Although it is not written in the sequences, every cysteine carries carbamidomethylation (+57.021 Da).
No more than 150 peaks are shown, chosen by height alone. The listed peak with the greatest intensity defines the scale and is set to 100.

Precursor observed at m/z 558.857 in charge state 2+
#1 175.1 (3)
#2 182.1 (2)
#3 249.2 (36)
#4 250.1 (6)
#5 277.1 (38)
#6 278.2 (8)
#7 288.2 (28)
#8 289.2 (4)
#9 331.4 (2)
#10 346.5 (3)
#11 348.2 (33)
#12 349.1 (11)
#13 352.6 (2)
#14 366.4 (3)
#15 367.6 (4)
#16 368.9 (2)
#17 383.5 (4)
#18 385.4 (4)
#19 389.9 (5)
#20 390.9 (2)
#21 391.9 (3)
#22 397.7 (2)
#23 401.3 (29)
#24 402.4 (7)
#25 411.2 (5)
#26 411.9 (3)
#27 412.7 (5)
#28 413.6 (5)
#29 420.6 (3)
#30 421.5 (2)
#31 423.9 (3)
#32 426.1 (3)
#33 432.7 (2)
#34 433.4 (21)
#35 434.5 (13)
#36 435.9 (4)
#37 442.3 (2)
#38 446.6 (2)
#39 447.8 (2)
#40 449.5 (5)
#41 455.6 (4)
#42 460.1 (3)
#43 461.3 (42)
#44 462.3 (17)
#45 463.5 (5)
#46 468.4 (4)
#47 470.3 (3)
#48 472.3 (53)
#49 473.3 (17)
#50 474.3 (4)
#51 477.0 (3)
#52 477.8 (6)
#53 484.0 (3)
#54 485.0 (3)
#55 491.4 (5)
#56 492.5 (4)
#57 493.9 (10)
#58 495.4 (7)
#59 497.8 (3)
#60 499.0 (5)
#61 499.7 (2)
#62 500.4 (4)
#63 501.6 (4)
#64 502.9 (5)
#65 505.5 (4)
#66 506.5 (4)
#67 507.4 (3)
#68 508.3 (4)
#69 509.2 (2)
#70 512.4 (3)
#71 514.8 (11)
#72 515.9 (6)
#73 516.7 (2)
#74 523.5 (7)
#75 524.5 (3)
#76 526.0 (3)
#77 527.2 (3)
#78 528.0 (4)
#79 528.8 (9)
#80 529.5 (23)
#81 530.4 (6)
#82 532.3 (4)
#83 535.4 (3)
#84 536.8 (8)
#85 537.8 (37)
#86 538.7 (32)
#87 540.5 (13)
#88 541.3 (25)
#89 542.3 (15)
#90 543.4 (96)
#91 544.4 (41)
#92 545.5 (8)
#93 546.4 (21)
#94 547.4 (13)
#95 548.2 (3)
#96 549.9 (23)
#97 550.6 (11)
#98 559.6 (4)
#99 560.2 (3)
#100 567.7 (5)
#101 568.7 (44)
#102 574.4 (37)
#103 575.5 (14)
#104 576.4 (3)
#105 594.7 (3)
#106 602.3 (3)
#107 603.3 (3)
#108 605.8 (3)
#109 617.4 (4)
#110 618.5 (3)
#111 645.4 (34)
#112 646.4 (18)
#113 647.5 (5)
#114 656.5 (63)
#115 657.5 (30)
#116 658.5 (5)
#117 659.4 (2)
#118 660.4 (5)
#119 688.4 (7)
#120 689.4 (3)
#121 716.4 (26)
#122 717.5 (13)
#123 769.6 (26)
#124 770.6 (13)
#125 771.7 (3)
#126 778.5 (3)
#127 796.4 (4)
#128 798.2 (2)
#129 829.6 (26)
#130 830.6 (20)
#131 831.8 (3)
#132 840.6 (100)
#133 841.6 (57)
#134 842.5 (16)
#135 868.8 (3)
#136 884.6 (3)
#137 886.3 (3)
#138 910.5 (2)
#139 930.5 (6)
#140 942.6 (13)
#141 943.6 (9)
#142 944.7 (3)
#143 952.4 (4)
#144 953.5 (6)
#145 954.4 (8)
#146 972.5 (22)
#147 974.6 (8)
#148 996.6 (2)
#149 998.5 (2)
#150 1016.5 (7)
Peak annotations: y1 = 175.1, y2 = 288.2, y3 = 401.3, y4 = 472.3, y5 = 543.4, y6 = 656.5, y7 = 769.6, y8 = 840.6, b2 = 277.1, b3 = 348.2, b4 = 461.3, b5 = 574.4, b6 = 645.4, b7 = 716.4, b8 = 829.6, b9 = 942.6, a2 = 249.2, precursor-18^2 = 549.9, y3+i = 402.4, b4+i = 462.3, y4+i = 473.3, y5+i = 544.4, b5+i = 575.5, b6+i = 646.4, y6+i = 657.5, b7+i = 717.5, y7+i = 770.6, y8+i = 841.6, b9+i = 943.6
Sequence: YLALLAALLR
Estimated confidence: confident
Mods: none | Molecular formula: C54H93N13O12 | Calculated mass: 1115.7067 Da | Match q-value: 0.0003 | Source protein: DNA-directed RNA polymerase I subunit rpa49 (CHLRE_01g070567v5, A0A2K3E8L0) | Residues: 319-328 | Taxon: Chlamydomonas reinhardtii

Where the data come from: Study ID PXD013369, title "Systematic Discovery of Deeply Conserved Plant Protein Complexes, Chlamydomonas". Derived from Chlamydomonas reinhardtii. Sample details: run type: fraction series; strain: UTEX 2337 (cell wall-less); material: whole cells; extract: nuclear extract (CelLytic PN kit); method: size exclusion fractionation (BioSep-SEC-s4000), Orbitrap Fusion; fraction: 34. Protease: trypsin. Fragment masses are of low resolution, good to about 0.5 m/z.